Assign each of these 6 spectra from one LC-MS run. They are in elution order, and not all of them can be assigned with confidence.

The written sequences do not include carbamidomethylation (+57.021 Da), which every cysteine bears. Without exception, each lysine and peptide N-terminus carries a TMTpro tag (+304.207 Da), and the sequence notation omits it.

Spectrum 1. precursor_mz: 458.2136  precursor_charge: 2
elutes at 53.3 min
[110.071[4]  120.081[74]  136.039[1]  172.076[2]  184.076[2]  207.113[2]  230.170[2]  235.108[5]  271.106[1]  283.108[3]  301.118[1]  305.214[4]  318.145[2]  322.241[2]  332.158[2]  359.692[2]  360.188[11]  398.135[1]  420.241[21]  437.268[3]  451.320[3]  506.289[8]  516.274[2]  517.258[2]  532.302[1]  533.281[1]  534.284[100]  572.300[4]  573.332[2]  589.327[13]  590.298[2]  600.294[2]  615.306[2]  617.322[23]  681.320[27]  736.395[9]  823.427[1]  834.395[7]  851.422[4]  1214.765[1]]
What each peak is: -
Proposed peptide: unidentified

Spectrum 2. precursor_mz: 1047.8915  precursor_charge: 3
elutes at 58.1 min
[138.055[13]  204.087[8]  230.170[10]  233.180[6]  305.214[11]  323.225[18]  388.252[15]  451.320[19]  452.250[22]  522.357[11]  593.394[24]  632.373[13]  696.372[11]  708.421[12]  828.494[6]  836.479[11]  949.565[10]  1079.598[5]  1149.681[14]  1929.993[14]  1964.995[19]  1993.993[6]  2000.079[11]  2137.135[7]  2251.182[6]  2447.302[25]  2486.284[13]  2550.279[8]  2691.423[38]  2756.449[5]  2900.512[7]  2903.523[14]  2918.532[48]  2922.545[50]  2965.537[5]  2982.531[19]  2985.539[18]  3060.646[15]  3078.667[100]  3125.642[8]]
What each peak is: -
Proposed peptide: no peptide assigned

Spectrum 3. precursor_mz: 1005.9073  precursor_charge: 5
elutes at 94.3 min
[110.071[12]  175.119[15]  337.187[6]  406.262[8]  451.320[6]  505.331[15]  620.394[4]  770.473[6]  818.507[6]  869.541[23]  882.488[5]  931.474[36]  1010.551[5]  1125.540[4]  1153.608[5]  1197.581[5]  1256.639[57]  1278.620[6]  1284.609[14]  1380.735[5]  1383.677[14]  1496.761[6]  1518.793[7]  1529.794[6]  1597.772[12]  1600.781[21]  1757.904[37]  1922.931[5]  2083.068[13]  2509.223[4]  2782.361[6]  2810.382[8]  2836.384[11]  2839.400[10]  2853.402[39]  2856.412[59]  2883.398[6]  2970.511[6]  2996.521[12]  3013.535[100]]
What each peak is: -
Proposed peptide: no reliable match

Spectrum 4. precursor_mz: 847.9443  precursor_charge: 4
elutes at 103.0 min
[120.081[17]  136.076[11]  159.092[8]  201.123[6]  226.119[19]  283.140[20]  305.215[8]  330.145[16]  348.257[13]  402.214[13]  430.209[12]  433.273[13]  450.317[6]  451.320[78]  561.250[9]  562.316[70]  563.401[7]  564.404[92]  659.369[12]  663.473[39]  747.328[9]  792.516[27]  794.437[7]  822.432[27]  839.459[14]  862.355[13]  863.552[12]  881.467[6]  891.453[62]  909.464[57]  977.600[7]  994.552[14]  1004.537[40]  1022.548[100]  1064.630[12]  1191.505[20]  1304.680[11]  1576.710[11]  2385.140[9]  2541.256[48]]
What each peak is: -
Proposed peptide: unassigned

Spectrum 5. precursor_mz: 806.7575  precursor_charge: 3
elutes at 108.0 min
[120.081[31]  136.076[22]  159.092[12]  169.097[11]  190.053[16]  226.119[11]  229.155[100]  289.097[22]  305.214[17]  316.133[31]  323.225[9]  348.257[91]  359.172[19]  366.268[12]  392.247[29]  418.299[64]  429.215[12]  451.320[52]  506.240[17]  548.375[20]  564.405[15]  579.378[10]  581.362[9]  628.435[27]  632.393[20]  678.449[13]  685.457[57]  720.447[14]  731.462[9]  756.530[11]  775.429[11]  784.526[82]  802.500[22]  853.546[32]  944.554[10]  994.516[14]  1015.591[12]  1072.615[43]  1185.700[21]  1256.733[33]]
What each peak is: -
Proposed peptide: none found

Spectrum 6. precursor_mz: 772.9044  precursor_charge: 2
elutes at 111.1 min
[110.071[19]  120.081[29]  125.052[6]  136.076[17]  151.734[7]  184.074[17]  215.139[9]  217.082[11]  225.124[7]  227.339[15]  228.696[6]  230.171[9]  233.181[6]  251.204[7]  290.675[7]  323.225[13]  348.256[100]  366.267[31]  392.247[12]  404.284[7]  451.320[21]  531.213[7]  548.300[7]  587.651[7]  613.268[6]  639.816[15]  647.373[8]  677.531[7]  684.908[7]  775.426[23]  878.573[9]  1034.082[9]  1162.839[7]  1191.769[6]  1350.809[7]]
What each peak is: -
Proposed peptide: no reliable match

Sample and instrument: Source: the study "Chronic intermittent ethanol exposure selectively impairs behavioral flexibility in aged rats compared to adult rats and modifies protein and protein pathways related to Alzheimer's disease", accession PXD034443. The sample analysed here came from Rattus norvegicus. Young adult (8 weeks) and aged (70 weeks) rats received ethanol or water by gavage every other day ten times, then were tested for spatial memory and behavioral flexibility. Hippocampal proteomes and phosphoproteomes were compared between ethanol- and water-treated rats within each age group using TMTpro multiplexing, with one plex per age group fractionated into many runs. Conditions of this sample: material: hippocampus; time: aged (70 weeks old at start); tmt mix: ethanol gavage and water gavage rats; fraction: 4. The digesting enzyme was trypsin. Instrument of acquisition: Q Exactive HF.